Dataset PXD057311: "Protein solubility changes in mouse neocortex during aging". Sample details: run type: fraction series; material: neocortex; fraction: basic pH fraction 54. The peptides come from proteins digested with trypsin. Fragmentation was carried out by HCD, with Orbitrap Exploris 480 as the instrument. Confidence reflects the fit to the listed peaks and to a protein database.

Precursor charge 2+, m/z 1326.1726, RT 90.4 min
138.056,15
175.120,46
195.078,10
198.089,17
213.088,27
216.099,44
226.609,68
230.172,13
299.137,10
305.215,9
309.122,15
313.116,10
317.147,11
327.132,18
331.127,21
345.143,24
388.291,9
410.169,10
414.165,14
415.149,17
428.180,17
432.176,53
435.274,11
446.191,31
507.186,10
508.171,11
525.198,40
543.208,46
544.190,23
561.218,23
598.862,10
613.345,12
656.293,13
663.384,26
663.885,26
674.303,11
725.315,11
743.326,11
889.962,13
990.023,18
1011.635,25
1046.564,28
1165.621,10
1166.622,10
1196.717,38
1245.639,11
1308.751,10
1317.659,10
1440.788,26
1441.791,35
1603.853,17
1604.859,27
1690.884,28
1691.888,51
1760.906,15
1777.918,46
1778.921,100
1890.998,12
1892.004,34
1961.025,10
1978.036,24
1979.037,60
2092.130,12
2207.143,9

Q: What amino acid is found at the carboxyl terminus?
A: R, that is, arginine.

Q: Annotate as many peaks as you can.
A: 175.12 y1 +R; 435.27 y3 +FI; 1011.64 y6 +GSK(tmtpro); 1196.72 y8 +GQ; 1440.79 y10 +DE; 1603.85 y11 +Y; 1690.88 y12 +S; 1777.92 y13 +S; 1891.00 y14 +L; 1978.04 y15 +S; 345.14 b3 +(ac)-STN; 446.19 b4 +T; 561.22 b5 +D; 674.30 b6 +L; 1760.91 y13-NH3; 213.09 b2-H2O; 327.13 b3-H2O; 428.18 b4-H2O; 543.21 b5-H2O; 544.19 b5-NH3; 656.29 b6-H2O; 743.33 b7-H2O; 317.15 a3; 1317.66 prec-NH3(2+); 313.12 int. NTD-H2O; 331.13 int. NTD; 432.18 int. TNTD; 305.22 whole tag; 1441.79 y10 isotope; 1604.86 y11 isotope; 1691.89 y12 isotope

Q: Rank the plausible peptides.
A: (ac)-STNTDLSLSSYDEGQGSK(tmtpro)FIR
Confidence: 99%
Alternatives: none

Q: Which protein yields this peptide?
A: HIG1 domain family member 1A, mitochondrial (Higd1a, Q9JLR9), residues 2 to 22.

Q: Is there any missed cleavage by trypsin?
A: The missed-cleavage count is 1, with no cut after K18.

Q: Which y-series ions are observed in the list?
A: y1, y3, y6, y8, y10, y11, y12, y13, y14 and y15.

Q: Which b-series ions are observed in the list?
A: b3, b4, b5 and b6.